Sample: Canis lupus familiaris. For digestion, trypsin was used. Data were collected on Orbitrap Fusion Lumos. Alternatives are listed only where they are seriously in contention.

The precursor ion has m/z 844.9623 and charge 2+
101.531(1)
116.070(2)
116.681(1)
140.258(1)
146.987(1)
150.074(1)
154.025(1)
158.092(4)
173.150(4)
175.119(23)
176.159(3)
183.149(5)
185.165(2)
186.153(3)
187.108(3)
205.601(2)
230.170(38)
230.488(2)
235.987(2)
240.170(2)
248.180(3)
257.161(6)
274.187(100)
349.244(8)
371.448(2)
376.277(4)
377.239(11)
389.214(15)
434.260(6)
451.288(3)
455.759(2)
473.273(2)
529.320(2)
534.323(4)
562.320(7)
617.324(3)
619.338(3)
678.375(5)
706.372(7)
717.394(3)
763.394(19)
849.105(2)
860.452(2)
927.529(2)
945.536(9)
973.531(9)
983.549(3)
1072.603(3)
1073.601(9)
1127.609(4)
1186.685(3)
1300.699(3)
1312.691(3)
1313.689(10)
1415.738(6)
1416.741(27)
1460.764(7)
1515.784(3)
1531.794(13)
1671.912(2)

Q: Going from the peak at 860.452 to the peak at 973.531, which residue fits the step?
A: Observed 113.079, residue mass 113.084, matched to leucine or isoleucine (L/I).

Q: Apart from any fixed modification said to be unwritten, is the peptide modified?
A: Yes. To report: a TMT 6/10/11-plex tag on the N-terminus.

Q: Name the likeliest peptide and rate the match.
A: (tmt)-FGQGSGPIVLDDVR, 0.99

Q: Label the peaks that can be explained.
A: y1-NH3 158.092, y1 175.119, intact tag 230.170, y2-NH3 257.161, y2 274.187, a1 349.244, b1 377.239, y3 389.214, b2 434.260, a3 534.323, b3 562.320, y5 617.324, b4 619.338, a5 678.375, b5 706.372, b6 763.394, b7 860.452, a8 945.536, b8 973.531, y9 983.549, b9 1072.603, y11 1127.609, b11 1300.699, y13 1312.691, b12 1415.738

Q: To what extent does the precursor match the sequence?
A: The expected m/z is 844.9621, making the error +0.3 ppm.